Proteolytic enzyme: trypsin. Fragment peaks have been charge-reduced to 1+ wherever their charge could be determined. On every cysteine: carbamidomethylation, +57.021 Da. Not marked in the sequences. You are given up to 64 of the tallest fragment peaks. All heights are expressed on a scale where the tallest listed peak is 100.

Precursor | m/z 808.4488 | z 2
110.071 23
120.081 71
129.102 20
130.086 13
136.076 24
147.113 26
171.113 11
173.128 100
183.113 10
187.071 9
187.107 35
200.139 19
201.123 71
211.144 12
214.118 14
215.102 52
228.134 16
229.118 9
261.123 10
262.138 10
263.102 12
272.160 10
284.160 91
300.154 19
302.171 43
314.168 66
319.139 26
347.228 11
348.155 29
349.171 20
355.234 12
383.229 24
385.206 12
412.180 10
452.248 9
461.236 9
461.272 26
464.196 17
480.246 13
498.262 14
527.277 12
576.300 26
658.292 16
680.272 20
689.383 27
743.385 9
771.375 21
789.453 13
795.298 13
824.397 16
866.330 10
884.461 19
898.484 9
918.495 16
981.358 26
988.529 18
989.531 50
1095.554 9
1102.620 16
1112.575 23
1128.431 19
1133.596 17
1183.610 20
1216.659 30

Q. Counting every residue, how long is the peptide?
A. Its length is 15 residues.

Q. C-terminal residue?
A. That is lysine (K).

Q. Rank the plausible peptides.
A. SLTVNIAEVLDNSIK
ID confidence: firm, 99%
Alternatives: none

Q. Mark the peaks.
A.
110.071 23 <none>
120.081 71 <none>
129.102 20 <y1-H2O>
130.086 13 <y1-NH3>
136.076 24 <none>
147.113 26 <y1>
171.113 11 <none>
173.128 100 <a2>
183.113 10 <b2-H2O>
187.071 9 <none>
187.107 35 <none>
200.139 19 <none>
201.123 71 <b2>
211.144 12 <none>
214.118 14 <none>
215.102 52 <none>
228.134 16 <none>
229.118 9 <none>
261.123 10 <none>
262.138 10 <none>
263.102 12 <none>
272.160 10 <none>
284.160 91 <b3-H2O>
300.154 19 <int AEV>
302.171 43 <b3>
314.168 66 <int IAE>
319.139 26 <none>
347.228 11 <y3>
348.155 29 <none>
349.171 20 <none>
355.234 12 <none>
383.229 24 <b4-H2O>
385.206 12 <none>
412.180 10 <none>
452.248 9 <none>
461.236 9 <none>
461.272 26 <y4>
464.196 17 <none>
480.246 13 <none>
498.262 14 <none>
527.277 12 <none>
576.300 26 <y5>
658.292 16 <none>
680.272 20 <none>
689.383 27 <y6>
743.385 9 <none>
771.375 21 <none>
789.453 13 <none>
795.298 13 <none>
824.397 16 <none>
866.330 10 <none>
884.461 19 <none>
898.484 9 <none>
918.495 16 <none>
981.358 26 <none>
988.529 18 <y9>
989.531 50 <none>
1095.554 9 <none>
1102.620 16 <none>
1112.575 23 <none>
1128.431 19 <none>
1133.596 17 <none>
1183.610 20 <none>
1216.659 30 <none>

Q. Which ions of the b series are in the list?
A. b2 and b3.